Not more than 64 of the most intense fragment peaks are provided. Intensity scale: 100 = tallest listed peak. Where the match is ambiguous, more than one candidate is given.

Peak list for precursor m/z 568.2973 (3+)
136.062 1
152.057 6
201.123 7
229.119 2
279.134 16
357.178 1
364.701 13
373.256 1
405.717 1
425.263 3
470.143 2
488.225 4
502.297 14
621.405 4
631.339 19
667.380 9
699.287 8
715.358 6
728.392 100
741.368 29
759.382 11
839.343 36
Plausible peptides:
1) DIQKLS(ph)PIPEEVVR	secure
Modified residues: phosphorylation on S6; Formula: C72H124N19O26P; Calculated mass: 1701.8703 Da; Precursor error: -0.1 ppm; Matched intensity: 59%; Backbone bonds with an ion: 7 of 13; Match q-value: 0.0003; Protein: Remodeling and spacing factor 1 (Rsf1, E9PWW9); Protein positions: 603-616; Taxon: Mus musculus; Neutral mass: 1701.870 Da; Residues the ladder does not order: D1-I2, K4-I8, V13-R14
Fragment annotation: 201.123 -> a2, 229.119 -> b2, 357.178 -> b3, 364.701 -> y6++, 373.256 -> y3, 502.297 -> y4, 631.339 -> y5, 667.380 -> b6-H3PO4, 715.358 -> b12++, 728.392 -> y6

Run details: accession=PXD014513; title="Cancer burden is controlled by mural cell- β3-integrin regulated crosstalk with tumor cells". Taxonomy: Mus musculus. The sample: extract: TiO2 phosphopeptide enrichment. Protease used: trypsin. The mass spectrometer was Q Exactive Plus.